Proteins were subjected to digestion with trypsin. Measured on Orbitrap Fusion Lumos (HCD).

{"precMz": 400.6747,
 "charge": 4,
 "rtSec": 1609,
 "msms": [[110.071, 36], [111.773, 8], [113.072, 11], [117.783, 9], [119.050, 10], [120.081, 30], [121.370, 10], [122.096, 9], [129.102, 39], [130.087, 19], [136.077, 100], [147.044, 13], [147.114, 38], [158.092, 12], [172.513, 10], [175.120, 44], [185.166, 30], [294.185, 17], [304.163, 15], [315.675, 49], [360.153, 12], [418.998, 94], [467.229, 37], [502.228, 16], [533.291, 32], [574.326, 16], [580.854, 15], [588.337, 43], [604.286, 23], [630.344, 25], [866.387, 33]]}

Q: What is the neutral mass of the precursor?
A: The calculation (m/z − 1.00728) × 4 returns 1598.670 Da.

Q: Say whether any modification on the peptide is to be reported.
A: Yes, namely oxidation on M5.

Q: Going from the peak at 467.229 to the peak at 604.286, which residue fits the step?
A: The gap is 137.057, which matches histidine (H), residue mass 137.059.

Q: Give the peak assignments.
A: 175.120 y1, 304.163 y2, 467.229 y3, 604.286 y4, 360.153 y5²⁺, 866.387 y6, 502.228 y7²⁺, 158.092 y1-NH3, 110.071 immonium H, 120.081 immonium F, 136.077 immonium Y

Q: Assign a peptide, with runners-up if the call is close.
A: GTYQM[Oxidation]HFDHYER (prob. 0.99)